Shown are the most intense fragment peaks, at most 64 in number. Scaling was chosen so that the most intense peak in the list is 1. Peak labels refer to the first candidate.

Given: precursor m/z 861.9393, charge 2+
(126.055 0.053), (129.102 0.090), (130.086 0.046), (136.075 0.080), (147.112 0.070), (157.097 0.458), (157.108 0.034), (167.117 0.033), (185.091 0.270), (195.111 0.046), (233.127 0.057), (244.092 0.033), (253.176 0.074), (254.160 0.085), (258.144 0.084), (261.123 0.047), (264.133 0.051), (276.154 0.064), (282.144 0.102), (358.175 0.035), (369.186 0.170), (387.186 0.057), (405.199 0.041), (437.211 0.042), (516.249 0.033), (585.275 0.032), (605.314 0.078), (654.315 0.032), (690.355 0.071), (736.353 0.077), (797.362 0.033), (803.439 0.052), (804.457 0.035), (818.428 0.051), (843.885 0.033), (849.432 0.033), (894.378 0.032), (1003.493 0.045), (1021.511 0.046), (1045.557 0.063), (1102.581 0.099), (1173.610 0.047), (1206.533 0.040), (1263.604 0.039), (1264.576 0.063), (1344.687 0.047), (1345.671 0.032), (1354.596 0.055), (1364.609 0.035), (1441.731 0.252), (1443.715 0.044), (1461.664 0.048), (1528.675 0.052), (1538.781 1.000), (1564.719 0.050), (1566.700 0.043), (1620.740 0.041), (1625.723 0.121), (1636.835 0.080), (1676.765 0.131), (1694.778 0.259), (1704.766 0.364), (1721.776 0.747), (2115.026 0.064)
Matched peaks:
y1	147.112
y2	276.154
y3	405.199
y5	605.314
y6	736.353
y7	849.432
y9	1045.557
y10	1102.581
y11	1173.610
y13	1344.687
y14	1441.731
y15	1538.781
y16^2	818.428
b2	185.091
b3	282.144
y1-H2O	129.102
y1-NH3	130.086
y2-H2O	258.144
y3-H2O	387.186
b3-H2O	264.133
a2	157.097
internal PP-CO	167.117
internal PP	195.111
internal PPGNA	437.211
Rank 1: SPPPGNAGPVIMSIEEK
Reliability: 99%
Modified residues: none; Calculated mass: 1721.8658 Da; Matched intensity: 48%; Bond coverage: 13 of 16; Observed mass: 1721.864 Da; Peptide ends: one end was not made by the enzyme; Residues whose order the peaks leave open: G5-N6, P9-V10, S13-I14

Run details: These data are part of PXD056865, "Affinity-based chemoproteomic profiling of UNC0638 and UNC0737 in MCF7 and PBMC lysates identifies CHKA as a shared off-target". The material is from Homo sapiens. Recorded for this sample: strain: peripheral blood mononuclear cells; material: whole cell lysate; extract: affinity pull-down on immobilised UNC0965 (biotinylated UNC0638). Proteins were cut into peptides with trypsin. Acquired on Q Exactive. Processing: isotope clusters collapsed and converted to charge 1; other peaks left as measured.